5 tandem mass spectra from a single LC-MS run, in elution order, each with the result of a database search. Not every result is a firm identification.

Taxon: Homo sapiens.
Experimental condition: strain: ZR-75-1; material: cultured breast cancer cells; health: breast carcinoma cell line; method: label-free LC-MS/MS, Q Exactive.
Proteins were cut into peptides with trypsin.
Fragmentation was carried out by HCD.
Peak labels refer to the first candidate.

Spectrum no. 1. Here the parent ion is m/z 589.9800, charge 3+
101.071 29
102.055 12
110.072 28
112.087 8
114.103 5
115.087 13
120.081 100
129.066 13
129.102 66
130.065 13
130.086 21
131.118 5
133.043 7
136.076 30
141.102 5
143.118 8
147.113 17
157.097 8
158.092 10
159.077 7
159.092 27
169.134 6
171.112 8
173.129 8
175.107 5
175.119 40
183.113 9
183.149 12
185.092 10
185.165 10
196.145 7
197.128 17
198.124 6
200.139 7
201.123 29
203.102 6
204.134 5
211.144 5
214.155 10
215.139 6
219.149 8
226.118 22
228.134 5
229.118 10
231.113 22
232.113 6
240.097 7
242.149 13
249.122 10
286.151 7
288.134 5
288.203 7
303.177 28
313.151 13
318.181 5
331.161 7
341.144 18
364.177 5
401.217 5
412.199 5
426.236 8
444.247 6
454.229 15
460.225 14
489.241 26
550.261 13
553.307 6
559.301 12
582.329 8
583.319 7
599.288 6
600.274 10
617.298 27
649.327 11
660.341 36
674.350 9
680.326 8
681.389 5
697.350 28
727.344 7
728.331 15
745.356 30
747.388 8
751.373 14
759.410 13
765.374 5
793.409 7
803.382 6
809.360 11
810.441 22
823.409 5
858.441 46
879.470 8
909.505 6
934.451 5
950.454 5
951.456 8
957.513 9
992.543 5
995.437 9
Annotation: 101.071 Imm-Q, 102.055 Imm-E, 112.087 Imm-R-17, 158.092 y1-17, 175.119 y1, 201.123 a2, 229.118 b2, 286.151 y2-17, 303.177 y2, 341.144 PEN internal, 364.177 y6-18(2+), 454.229 PENI internal, 489.241 y4, 599.288 y5-18, 600.274 y5-17, 617.298 y5, 680.326 b6-17, 697.350 b6, 727.344 y6-18, 728.331 y6-17, 745.356 y6, 793.409 b7-17, 810.441 b7, 858.441 y7, 909.505 b8, 957.513 y8
Ranking:
#1 DLKPENIVLQQGEQR as its M+1 isotope	good
Modified residues: none
Source protein: Inhibitor of nuclear factor kappa-B kinase subunit beta (IKBKB, O14920)
Order not shown by the fragments: D1-L2, K3-N6, G12-E13

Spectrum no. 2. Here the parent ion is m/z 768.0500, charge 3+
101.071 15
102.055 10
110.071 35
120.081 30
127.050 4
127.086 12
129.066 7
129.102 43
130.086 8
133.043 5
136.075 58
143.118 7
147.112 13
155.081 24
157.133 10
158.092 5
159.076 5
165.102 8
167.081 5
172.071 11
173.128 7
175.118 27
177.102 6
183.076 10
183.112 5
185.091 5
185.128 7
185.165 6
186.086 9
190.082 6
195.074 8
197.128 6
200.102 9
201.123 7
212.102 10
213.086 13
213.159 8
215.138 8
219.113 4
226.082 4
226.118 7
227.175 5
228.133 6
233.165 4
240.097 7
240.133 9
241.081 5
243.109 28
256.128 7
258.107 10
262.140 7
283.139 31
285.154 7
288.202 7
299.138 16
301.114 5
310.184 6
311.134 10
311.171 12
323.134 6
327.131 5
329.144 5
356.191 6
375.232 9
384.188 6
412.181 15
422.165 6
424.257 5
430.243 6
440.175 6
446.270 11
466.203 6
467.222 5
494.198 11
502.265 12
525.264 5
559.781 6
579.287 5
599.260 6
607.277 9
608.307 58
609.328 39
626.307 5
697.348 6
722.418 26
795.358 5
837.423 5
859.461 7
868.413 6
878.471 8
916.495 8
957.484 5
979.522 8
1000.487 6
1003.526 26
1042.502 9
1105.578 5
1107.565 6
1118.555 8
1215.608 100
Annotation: 101.071 Imm-Q, 102.055 Imm-E, 110.071 Imm-H, 136.075 Imm-Y, 158.092 y1-17, 175.118 y1, 243.109 ANG internal, 285.154 NGI internal, 288.202 y2, 311.134 AQE-18 internal, 329.144 AQE internal, 356.191 LANG internal, 375.232 y3, 430.243 y7(2+), 446.270 y4, 494.198 PDSGH internal, 502.265 y9(2+), 559.781 y10(2+), 607.277 PDSGHL internal, 608.307 y11(2+), 609.328 y5, 722.418 y6, 916.495 y8, 1003.526 y9, 1118.555 y10, 1215.608 y11
Ranking:
#1 (+42.01)-M(+15.99)TAQELANGIPDSGHLYASIR	good
Modified residues: acetylation on the N-terminus and oxidation on M1
Error: +9.6 ppm
Source protein: Presequence protease, mitochondrial (PITRM1, Q5JRX3)
Order not shown by the fragments: M1-I10

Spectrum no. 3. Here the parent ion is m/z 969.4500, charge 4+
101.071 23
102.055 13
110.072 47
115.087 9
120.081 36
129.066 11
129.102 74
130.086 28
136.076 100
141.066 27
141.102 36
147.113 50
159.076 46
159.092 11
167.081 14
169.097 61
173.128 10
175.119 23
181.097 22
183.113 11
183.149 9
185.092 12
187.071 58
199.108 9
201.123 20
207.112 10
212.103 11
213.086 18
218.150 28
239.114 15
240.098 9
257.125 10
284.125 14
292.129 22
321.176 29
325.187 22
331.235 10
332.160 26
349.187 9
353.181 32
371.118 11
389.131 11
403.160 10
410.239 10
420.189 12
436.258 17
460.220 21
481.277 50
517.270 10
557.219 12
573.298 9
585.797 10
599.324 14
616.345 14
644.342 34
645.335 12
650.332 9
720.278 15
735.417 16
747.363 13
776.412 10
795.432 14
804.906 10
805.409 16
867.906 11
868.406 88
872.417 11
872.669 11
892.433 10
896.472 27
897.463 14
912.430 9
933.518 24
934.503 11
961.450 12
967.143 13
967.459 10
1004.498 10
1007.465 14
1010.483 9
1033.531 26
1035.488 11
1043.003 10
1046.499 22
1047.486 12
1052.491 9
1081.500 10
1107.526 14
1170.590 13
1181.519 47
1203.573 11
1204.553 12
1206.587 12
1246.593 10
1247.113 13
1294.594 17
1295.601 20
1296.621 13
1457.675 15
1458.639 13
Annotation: 101.071 Imm-Q, 102.055 Imm-E, 110.072 Imm-H, 120.081 Imm-F, 129.102 y1-18, 130.086 y1-17, 136.076 Imm-Y, 147.113 y1, 159.076 a2, 187.071 b2, 201.123 y2-17, 218.150 y2, 257.125 AAN internal, 284.125 DPA internal, 331.235 y3, 332.160 PAY internal, 371.118 b4-18, 389.131 b4, 420.189 YQQ internal, 460.220 PAYQ internal, 517.270 y9(2+), 557.219 b6, 585.797 y10(2+), 650.332 y11-18(2+), 720.278 b7, 795.432 y7, 804.906 y13(2+), 805.409 y13(2+) isotope, 896.472 y8, 912.430 y23(3+), 1033.531 y9, 1170.590 y10, 1295.601 y22-17(2+)
Ranking:
#1 GESDPAYQQYQDAANNLREDYKFHHTFSTEIAK as its M+1 isotope	tentative
#2 GESDPAYQQYQDAAN(+0.98)NLREDYKFHHTFSTEIAK	speculative
#3 GESDPAYQQYQDAANN(+0.98)LREDYKFHHTFSTEIAK	speculative
Source protein: Protein disulfide-isomerase A4 (PDIA4, P13667)

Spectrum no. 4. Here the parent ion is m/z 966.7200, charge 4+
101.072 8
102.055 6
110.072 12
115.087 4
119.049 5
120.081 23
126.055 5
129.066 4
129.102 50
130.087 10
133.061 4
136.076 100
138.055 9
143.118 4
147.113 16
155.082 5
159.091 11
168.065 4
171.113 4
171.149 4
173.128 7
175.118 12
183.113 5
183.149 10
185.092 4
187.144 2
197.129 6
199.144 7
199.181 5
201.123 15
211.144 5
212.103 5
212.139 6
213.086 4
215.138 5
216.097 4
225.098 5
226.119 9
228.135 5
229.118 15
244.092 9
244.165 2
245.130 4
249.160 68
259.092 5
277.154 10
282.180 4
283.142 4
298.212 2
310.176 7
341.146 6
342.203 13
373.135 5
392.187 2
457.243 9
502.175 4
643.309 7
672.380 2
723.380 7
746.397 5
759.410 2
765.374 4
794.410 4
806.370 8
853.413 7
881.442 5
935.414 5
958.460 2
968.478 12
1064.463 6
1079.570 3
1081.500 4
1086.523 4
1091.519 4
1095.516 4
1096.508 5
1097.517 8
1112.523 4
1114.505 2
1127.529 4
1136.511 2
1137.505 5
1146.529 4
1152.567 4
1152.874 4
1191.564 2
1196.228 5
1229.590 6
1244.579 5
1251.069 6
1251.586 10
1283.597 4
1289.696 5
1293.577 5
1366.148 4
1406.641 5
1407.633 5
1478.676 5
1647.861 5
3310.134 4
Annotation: 101.072 Imm-Q, 102.055 Imm-E, 120.081 Imm-F, 129.102 y1-18, 130.087 y1-17, 136.076 Imm-Y, 147.113 y1, 159.091 Imm-W, 249.160 a2, 277.154 b2, 310.176 y2, 373.135 DQE internal, 392.187 b3, 457.243 y3, 502.175 DQEE internal, 643.309 y5, 806.370 y6, 935.414 y7, 1064.463 y8, 1137.505 y18-17(2+), 1196.228 y29(3+), 1251.069 y20(2+), 1293.577 y10, 1406.641 y11, 1407.633 y11 isotope
Ranking:
#1 YIDQEELNKTKPIWTRNPDDITQEEYGEFYK as its M+1 isotope	tentative
#2 YIDQEELNKTKPIWTRN(+0.98)PDDITQEEYGEFYK	speculative
Source protein: Heat shock protein HSP 90-beta (HSP90AB1, P08238)

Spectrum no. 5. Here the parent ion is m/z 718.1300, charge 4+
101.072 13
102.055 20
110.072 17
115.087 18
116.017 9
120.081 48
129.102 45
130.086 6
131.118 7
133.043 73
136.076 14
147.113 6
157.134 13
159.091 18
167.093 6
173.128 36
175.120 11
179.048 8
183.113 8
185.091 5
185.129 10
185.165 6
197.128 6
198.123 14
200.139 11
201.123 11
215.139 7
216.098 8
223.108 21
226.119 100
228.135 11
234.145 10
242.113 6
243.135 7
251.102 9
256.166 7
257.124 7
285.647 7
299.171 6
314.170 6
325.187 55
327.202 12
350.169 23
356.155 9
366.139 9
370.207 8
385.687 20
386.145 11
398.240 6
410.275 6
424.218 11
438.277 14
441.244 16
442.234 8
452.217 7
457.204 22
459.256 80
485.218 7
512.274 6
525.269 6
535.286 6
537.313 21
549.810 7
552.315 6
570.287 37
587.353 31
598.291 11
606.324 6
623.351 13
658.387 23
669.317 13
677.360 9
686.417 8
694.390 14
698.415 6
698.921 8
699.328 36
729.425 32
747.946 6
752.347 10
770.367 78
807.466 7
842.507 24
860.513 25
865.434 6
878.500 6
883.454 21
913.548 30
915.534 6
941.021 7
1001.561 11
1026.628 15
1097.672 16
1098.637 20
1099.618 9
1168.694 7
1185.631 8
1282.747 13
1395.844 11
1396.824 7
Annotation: 101.072 Imm-Q, 102.055 Imm-E, 129.102 y1-18, 130.086 y1-17, 133.043 Imm-C(cam), 147.113 y1, 234.145 y2, 256.166 AAL internal, 257.124 NAA internal, 299.171 INA internal, 314.170 LEA internal, 325.187 PQV internal, 327.202 VIN internal, 370.207 INAA internal, 398.240 VINA internal, 441.244 y4-18, 442.234 y4-17, 459.256 y4, 485.218 C(+57.02)PQV internal, 552.315 PQVIN internal, 587.353 y5, 623.351 PQVINA internal, 658.387 y6, 698.415 y14(2+), 698.921 y14(2+) isotope, 729.425 y7, 747.946 y15(2+), 842.507 y8, 860.513 y17(2+), 913.548 y9, 1026.628 y10, 1097.672 y11, 1168.694 y12, 1282.747 y13, 1395.844 y14
Ranking:
#1 (+43.01)-M(+15.99)SASQLEALC(+57.02)PQVINAALALAAKPQSK	firm
Modified residues: carbamylation on the N-terminus, oxidation on M1 and carbamidomethylation on C10
Error: +2.5 ppm
Source protein: Catenin alpha-1 (CTNNA1, P35221)
Order not shown by the fragments: M1-C10, P11-Q12, P24-Q25